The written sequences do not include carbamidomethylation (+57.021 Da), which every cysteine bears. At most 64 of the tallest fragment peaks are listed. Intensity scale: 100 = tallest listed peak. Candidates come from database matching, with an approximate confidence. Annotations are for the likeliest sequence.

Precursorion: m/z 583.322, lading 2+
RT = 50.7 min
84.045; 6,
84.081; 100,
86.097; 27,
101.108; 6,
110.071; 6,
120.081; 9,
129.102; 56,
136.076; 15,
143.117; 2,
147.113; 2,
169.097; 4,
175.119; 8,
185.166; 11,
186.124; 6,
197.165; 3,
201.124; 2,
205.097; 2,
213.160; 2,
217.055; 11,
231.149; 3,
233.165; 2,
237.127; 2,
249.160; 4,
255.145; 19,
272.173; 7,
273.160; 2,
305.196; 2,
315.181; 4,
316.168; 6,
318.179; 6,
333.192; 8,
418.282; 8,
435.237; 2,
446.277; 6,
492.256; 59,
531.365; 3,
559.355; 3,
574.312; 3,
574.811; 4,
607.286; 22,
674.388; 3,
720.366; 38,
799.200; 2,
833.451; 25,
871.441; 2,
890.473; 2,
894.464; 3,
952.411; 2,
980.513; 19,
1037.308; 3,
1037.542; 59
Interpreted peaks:
  84.081 immonium K-NH3
  86.097 immonium L/I
  101.108 a1
  120.081 immonium F
  136.076 immonium Y
  169.097 b2-NH3
  175.119 y1
  186.124 b2
  205.097 internal GF
  255.145 y2-NH3
  272.173 y2
  305.196 a3
  315.181 b3-H2O
  316.168 b3-NH3
  318.179 internal GFL
  333.192 b3
  418.282 a4
  435.237 y3
  446.277 b4
  492.256 y4
  531.365 a5
  559.355 b5
  574.312 prec-H2O(2+)
  574.811 prec-NH3(2+)
  607.286 y5
  674.388 b6
  720.366 y6
  833.451 y7
  894.464 b8
  980.513 y8
  1037.542 y9
Best match: KGFLLDGYPR, 0.99
Modifications: none
Molecular formula: C55H84N14O14
Share of listed intensity explained: 80%
Cleavages seen: 9 of 9
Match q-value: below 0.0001
Protein match: Adenylate kinase (adk, Q8DS33)
Protein positions: 80-89
Observed mass: 1164.629 Da
Order not shown by the fragments: none

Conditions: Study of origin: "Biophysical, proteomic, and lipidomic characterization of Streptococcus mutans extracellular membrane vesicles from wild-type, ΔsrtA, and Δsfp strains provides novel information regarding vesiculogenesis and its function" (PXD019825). Species sampled: Streptococcus mutans serotype C. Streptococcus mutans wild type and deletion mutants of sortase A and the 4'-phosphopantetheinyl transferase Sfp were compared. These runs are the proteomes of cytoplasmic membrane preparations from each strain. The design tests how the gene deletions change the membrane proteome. Digestion was done with trypsin. The mass spectrometer was Q Exactive HF.